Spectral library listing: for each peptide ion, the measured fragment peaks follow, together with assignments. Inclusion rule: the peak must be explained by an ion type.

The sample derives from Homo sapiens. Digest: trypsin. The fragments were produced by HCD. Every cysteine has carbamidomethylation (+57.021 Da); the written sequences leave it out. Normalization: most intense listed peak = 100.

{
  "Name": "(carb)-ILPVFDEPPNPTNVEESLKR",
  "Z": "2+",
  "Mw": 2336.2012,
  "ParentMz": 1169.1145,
  "mz": [129.102, 157.097, 169.133, 175.119, 197.128, 270.181, 309.155, 344.196, 367.233, 392.144, 459.222, 503.328, 586.815, 588.265, 632.371, 685.317, 692.363, 732.379, 740.889, 761.413, 860.483, 974.525, 1034.519, 1035.020, 1172.624, 1286.666, 1383.718, 1463.751, 1480.771, 1591.801, 1609.814, 1724.839, 1871.906],
  "i": [12, 15, 21, 13, 23, 20, 14, 13, 13, 7, 37, 8, 6, 32, 9, 6, 9, 8, 100, 8, 6, 6, 6, 11, 38, 7, 32, 8, 87, 6, 13, 12, 6],
  "annotation": ["a1", "b1", "internal PV-CO", "y1", "internal PV", "b2", "internal PPN", "internal PVF", "b3", "internal FDE", "internal PVFD", "y4", "y10²⁺", "internal PVFDE", "y5", "internal PVFDEP", "y12²⁺", "y13-NH3²⁺", "y13²⁺", "y6", "y7", "y8", "y18²⁺", "y18²⁺ 13C", "y10", "y11", "y12", "y13-NH3", "y13", "y14-H2O", "y14", "y15", "y16"]
}
How sure: firm, 99%

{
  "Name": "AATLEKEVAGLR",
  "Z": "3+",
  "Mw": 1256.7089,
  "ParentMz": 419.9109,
  "mz": [115.087, 143.082, 175.120, 187.145, 197.129, 208.635, 215.140, 226.119, 243.134, 244.130, 288.203, 328.199, 345.225, 386.738, 413.908, 416.263, 442.255, 451.260, 468.245, 507.802, 515.332, 549.322, 558.326, 584.840, 593.845, 626.367, 644.374, 725.385, 743.395, 772.469, 901.513],
  "i": [45, 36, 17, 49, 7, 5, 24, 5, 5, 8, 6, 6, 60, 21, 9, 100, 28, 21, 7, 29, 46, 9, 84, 18, 24, 6, 65, 10, 18, 38, 42],
  "annotation": ["a2", "b2", "y1", "internal TL-CO", "internal TL-H2O", "y4²⁺", "internal TL", "b3-H2O", "internal LE", "b3", "y2", "y3-NH3", "y3", "y7²⁺", "precursor-H2O³⁺", "y4", "y8-H2O²⁺", "y8²⁺", "b5-H2O", "y9²⁺", "y5", "y10-H2O²⁺", "y10²⁺", "y11-H2O²⁺", "y11²⁺", "y6-H2O", "y6", "b7-H2O", "b7", "y7", "y8"]
}
How sure: firm, 99%

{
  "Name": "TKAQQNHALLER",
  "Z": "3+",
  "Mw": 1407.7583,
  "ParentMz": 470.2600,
  "mz": [110.072, 158.093, 175.119, 200.102, 230.148, 283.176, 304.163, 328.161, 417.244, 418.226, 530.326, 545.794, 546.287, 546.784, 581.796, 590.314, 601.365, 738.424, 980.523, 981.528],
  "i": [15, 10, 62, 40, 17, 10, 15, 12, 47, 13, 100, 16, 14, 14, 14, 91, 97, 20, 20, 20],
  "annotation": ["H immonium", "y1-NH3", "y1", "internal AQ", "b2", "b3-H2O", "y2", "internal AQQ", "y3", "y7-NH3²⁺", "y4", "y9-H2O²⁺", "y9-NH3²⁺", "y9-NH3²⁺ 13C", "y10-NH3²⁺", "y10²⁺", "y5", "y6", "y8", "y8 13C"]
}
How sure: firm, 99%

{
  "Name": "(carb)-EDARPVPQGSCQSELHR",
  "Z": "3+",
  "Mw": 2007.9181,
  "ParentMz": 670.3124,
  "mz": [226.118, 283.139, 288.082, 312.177, 424.265, 425.261, 465.215, 497.241, 508.732, 515.220, 537.240, 554.303, 574.620, 640.790, 641.340, 649.795, 664.308, 664.638, 683.345, 694.315, 711.340, 752.370, 769.393, 861.429, 918.939, 929.424, 936.451, 993.471, 1016.456, 1073.476, 1080.505, 1201.541],
  "i": [13, 8, 4, 13, 6, 11, 9, 4, 7, 14, 9, 10, 6, 4, 31, 35, 6, 13, 14, 5, 100, 6, 22, 4, 10, 20, 15, 8, 9, 31, 8, 5],
  "annotation": ["internal PQ", "internal PQG", "b2", "y2", "internal ARPV", "y3", "y7²⁺", "b9²⁺", "y8²⁺", "b4", "y9²⁺", "y4", "y15³⁺", "y11-H2O²⁺", "y5", "y11²⁺", "precursor-H2O³⁺", "precursor-NH3³⁺", "a6", "b6-NH3", "b6", "y6-NH3", "y6", "y15²⁺", "y16²⁺", "y7", "b8", "b9", "y8", "y9", "b10", "y10"]
}
How sure: firm, 99%

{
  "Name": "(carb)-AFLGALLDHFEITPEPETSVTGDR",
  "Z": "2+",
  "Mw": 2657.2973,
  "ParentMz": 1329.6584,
  "mz": [262.118, 375.203, 432.223, 503.261, 616.344, 735.365, 961.458, 1187.557, 1257.621, 1258.630, 1288.609, 1370.708, 1401.673, 1530.728, 1677.799, 1678.793, 1814.839, 1929.902, 1930.898, 2042.970],
  "i": [22, 17, 44, 51, 17, 18, 74, 100, 25, 26, 87, 30, 29, 35, 41, 47, 27, 21, 44, 16],
  "annotation": ["b2", "b3", "b4", "b5", "b6", "y7", "y9", "y11", "b11", "b11 13C", "y12", "b12", "y13", "y14", "y15", "y15 13C", "y16", "y17", "y17 13C", "y18"]
}
How sure: firm, 99%